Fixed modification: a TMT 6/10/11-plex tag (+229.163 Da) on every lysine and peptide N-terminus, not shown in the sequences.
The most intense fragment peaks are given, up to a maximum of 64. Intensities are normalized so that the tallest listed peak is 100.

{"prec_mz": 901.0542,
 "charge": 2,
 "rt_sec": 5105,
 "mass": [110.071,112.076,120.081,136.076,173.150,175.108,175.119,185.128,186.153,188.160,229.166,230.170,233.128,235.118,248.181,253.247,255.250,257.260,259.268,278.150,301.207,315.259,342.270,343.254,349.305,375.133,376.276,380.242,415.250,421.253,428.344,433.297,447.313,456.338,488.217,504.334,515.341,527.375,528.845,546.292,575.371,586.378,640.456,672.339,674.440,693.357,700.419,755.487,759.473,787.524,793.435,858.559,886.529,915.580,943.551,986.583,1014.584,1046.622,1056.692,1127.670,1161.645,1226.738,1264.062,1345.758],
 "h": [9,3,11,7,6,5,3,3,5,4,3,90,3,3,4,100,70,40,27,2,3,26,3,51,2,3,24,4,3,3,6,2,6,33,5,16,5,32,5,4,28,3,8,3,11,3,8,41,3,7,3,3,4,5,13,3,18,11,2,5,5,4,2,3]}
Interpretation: LIALDMGALVAGAK (0.99)
Chemical formula: C76[13C]8H147N17[15N]2O21S
Theoretical neutral mass: 1800.0949 Da
Error: -0.6 ppm
Explained intensity: 54%
Cleavages seen: 13 of 13
Precursor neutral mass: 1800.094 Da
Fragment assignments: {"376.28": "y1", "447.31": "y2", "504.33": "y3", "575.37": "y4", "674.44": "y5", "787.52": "y6", "858.56": "y7", "915.58": "y8", "1046.62": "y9", "1161.65": "y10", "343.25": "b1", "456.34": "b2", "527.38": "b3", "640.46": "b4", "755.49": "b5", "886.53": "b6", "943.55": "b7", "1014.58": "b8", "1127.67": "b9", "1226.74": "b10", "315.26": "a1", "428.34": "a2", "185.13": "internal-IA", "375.13": "internal-DMGA", "230.17": "intact tag"}

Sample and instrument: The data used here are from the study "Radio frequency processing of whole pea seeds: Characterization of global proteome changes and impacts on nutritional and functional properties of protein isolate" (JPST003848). Taxonomy: Lathyrus oleraceus subsp. oleraceus. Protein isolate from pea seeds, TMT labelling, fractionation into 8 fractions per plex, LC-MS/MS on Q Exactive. Recorded for this sample: material: seed protein isolate. Protease used: trypsin. Instrument of acquisition: Q Exactive.